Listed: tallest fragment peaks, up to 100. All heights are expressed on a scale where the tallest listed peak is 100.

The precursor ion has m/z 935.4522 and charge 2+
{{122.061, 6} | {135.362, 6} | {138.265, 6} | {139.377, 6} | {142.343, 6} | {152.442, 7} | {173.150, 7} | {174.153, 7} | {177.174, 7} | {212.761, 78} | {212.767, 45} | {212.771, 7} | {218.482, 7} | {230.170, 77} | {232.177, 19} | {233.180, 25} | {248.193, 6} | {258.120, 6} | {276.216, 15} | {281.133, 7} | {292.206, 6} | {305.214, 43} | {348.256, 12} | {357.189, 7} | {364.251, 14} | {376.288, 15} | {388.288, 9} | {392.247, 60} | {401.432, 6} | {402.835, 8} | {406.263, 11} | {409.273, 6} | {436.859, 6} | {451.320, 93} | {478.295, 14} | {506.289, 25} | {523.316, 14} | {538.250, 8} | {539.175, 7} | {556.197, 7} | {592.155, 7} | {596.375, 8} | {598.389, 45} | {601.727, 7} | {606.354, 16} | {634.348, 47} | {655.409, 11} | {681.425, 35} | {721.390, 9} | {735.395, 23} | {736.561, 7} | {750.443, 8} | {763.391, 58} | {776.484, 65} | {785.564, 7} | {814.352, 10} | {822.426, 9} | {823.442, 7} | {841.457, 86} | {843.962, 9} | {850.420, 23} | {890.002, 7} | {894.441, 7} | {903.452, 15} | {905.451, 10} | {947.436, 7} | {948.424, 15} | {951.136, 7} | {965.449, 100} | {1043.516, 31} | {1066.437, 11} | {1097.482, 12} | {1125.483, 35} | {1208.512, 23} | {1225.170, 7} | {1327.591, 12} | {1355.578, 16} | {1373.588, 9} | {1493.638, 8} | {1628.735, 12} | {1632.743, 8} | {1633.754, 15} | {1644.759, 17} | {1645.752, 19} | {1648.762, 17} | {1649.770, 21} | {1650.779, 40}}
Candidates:
- [TMTpro]-SNQESDC[Carbamidomethyl]M[Oxidation]FK[TMTpro]	very high
PTMs: a TMTpro tag on the N-terminus, carbamidomethylation on C7, oxidation on M8 and a TMTpro tag on K10 | Formula: C65[13C]14H126N16[15N]4O27S2 | Error: +0.2 ppm | Explained intensity: 50% | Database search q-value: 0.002 | Source protein: Glycerol-3-phosphate phosphatase (Pgp, D3ZDK7) | Residues: 291-300 | Observed mass: 1868.890 Da | Residues whose order the peaks leave open: none
Ion assignments: 305.214 tag ion; 364.251 a1; 392.247 b1; 451.320 y1; 478.295 a2; 506.289 b2; 598.389 y2; 606.354 a3; 634.348 b3; 681.425 y3-CH4SO; 735.395 a4; 763.391 b4; 822.426 a5; 841.457 y4-CH4SO; 850.420 b5; 903.452 parent-CH4SO^2+; 905.451 y4; 947.436 b6-H2O; 948.424 b6-NH3; 965.449 b6; 1043.516 y6-CH4SO; 1097.482 a7; 1125.483 b7; 1208.512 b8-CH4SO; 1355.578 b9-CH4SO

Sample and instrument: Species: Rattus norvegicus. Protease for the digest: trypsin. Precursors were fragmented using HCD; instrument: Orbitrap Fusion.